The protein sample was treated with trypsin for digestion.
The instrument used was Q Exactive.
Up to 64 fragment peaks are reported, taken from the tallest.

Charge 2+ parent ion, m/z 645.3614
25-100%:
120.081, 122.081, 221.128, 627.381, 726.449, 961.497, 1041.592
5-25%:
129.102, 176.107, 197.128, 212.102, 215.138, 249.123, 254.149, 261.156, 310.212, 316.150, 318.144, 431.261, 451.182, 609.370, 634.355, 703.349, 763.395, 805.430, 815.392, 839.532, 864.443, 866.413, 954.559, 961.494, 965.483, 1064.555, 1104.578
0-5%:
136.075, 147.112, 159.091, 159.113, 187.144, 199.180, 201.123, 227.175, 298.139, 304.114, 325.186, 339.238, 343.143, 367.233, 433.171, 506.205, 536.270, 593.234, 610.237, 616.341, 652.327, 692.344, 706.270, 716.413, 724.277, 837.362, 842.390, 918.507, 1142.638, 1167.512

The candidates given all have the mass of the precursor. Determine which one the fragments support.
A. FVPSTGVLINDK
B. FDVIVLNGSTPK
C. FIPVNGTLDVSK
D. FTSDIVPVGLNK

Answer: D, FTSDIVPVGLNK.

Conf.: 0.99
Assignments: y1 147.112; y2 261.156; y4 431.261; y6 627.381; y7 726.449; y8 839.532; y9 954.559; y10 1041.592; y11 1142.638; b2 249.123; b4 451.182; y1-H2O 129.102; b3-H2O 318.144; b4-H2O 433.171; a2 221.128; internal VP 197.128; internal PVG 254.149; internal SDI-H2O 298.139; internal TSD 304.114; internal IVP 310.212; internal SDI 316.150; internal PVGL 367.233; Imm-F 120.081